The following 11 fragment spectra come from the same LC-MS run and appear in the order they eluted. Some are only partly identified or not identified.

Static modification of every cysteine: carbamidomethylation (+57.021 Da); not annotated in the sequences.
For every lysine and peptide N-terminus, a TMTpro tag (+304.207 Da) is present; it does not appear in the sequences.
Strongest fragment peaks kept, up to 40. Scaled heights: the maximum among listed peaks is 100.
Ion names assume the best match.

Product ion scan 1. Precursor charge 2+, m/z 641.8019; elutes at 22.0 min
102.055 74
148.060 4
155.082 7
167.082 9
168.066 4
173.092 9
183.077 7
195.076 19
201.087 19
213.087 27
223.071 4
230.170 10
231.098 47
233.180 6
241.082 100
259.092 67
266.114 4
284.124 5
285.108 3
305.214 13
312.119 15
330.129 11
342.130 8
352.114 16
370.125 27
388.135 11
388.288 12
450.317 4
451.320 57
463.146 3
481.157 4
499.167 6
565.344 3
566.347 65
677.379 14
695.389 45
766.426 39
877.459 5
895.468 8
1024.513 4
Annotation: no assignments
Rank 1: none found

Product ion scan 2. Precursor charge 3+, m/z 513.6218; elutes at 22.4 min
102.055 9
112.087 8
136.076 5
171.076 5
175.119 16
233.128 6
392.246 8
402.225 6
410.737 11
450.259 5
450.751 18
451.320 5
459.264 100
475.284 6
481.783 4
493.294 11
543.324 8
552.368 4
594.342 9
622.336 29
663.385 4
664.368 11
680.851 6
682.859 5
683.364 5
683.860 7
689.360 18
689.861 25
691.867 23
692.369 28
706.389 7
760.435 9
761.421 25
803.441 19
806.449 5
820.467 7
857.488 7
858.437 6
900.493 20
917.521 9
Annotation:
102.06 → immonium E
112.09 → immonium R-17
136.08 → immonium Y
392.25 → b1
451.32 → y1
475.28 → b2-18
493.29 → b2
760.44 → b4-18
761.42 → y3
Rank 1: STREM[Oxidation]YK (weak)

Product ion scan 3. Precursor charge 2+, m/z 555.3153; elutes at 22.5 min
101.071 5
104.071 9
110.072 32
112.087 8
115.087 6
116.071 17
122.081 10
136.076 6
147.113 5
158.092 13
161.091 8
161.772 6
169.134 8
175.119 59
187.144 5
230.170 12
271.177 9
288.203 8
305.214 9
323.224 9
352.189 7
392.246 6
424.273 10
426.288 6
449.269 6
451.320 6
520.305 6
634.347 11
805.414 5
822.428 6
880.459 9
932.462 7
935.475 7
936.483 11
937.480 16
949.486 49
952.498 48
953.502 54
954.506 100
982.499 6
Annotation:
101.07 → immonium Q
112.09 → immonium R-17
158.09 → y1-17
175.12 → y1
271.18 → y2-17
288.20 → y2
305.21 → cleaved tag
520.31 → b2
634.35 → b3
822.43 → b5
Rank 1: QSNSTLR (weak)

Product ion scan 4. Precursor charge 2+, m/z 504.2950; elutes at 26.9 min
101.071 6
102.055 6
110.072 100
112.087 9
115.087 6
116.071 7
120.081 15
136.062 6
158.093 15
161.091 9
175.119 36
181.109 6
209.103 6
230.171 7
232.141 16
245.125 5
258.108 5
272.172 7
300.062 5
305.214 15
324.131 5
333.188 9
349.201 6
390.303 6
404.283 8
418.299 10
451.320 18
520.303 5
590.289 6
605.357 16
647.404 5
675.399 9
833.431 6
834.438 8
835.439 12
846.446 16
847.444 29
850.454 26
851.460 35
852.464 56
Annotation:
102.06 → immonium E
112.09 → immonium R-17
158.09 → y1-17
175.12 → y1
245.13 → y2-17
305.21 → cleaved tag
333.19 → y3
390.30 → a1
418.30 → b1
590.29 → y6
647.40 → a4
675.40 → b4
Rank 1: IAGEASR (weak)

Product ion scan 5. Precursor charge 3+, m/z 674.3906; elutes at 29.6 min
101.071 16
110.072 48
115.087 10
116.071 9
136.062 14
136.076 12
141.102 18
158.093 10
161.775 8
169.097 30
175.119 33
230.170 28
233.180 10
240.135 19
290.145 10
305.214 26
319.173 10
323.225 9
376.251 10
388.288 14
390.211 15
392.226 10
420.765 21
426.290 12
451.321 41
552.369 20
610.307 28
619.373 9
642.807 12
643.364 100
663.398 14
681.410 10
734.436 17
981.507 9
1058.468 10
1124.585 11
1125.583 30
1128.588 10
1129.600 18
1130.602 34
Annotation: no assignments
Rank 1: no confident match

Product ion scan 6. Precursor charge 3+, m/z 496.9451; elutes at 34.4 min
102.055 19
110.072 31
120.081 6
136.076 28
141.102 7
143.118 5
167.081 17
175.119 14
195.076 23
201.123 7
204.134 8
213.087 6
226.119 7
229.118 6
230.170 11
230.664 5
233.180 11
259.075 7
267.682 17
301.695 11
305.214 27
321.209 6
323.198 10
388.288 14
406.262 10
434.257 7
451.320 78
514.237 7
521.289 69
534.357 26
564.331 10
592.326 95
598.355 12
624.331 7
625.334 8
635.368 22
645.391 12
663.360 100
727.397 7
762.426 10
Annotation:
102.06 → immonium E
201.12 → VE-28 internal
229.12 → VE internal
305.21 → cleaved tag
406.26 → b1
451.32 → y1
521.29 → b2
534.36 → y2-64
564.33 → a3
592.33 → b3
598.36 → y2
635.37 → a4
663.36 → b4
727.40 → y3
762.43 → b5
Rank 1: TDAAVEM[Oxidation]K (strong)
Modified residues: oxidation on M7
Elemental formula: C51[13C]14H111N11[15N]4O21S
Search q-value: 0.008

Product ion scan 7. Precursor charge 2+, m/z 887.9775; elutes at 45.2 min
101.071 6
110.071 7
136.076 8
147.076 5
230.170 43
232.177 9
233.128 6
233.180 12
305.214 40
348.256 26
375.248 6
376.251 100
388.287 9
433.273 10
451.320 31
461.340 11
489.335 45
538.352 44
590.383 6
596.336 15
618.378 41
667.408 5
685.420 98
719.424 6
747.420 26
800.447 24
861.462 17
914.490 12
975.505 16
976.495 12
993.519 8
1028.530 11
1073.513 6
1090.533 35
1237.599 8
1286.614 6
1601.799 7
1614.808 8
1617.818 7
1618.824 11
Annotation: no assignments
Rank 1: no reliable match

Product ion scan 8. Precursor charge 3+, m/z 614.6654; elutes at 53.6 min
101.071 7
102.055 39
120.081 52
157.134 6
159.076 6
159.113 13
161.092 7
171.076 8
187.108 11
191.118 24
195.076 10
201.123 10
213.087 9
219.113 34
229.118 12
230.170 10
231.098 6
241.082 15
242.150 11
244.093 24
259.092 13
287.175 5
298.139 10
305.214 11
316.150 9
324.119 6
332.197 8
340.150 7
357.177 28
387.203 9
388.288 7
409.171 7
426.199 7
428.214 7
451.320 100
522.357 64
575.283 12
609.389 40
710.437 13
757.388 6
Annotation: no assignments
Rank 1: no reliable match

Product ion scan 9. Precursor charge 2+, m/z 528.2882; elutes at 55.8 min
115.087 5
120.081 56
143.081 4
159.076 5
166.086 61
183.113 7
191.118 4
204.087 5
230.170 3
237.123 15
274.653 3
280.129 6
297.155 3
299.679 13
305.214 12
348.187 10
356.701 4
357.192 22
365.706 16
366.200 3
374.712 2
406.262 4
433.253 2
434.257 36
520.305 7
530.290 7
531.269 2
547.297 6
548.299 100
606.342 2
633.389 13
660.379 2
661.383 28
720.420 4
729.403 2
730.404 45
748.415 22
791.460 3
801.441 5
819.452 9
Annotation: no assignments
Rank 1: no peptide assigned

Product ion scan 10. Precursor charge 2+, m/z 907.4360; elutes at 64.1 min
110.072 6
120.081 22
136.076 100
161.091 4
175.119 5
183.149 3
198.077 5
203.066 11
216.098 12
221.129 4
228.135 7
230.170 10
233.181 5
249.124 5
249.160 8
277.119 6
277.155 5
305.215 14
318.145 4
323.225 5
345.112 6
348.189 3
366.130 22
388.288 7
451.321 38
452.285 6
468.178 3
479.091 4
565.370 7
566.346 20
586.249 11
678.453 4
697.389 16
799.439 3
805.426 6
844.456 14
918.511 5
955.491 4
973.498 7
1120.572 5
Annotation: no assignments
Rank 1: none found

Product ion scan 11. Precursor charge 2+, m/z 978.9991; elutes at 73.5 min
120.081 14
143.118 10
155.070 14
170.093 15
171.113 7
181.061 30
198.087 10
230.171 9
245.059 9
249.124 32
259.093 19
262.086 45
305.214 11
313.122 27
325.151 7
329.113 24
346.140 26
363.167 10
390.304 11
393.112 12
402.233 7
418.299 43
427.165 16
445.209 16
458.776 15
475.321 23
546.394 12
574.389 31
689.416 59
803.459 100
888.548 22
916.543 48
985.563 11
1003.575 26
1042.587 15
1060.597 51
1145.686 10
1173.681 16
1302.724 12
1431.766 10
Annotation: no assignments
Rank 1: none found

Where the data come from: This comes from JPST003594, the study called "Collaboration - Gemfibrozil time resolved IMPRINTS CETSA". Biological source: Homo sapiens. Time-resolved IMPRINTS-CETSA (thermal shift proteomics) study of PC3 prostate cancer cells treated with 1 mM gemfibrozil, to find proteins whose thermal stability changes over time after treatment. DMSO control and four treatment times (30 min, 2 h, 6 h, 12 h) in three biological replicates were TMT16-multiplexed per heating temperature and fractionated before LC-MS. The sample: strain: PC3; fraction: 5. Peptides were generated by digestion with trypsin. Instrument: Q Exactive, HCD.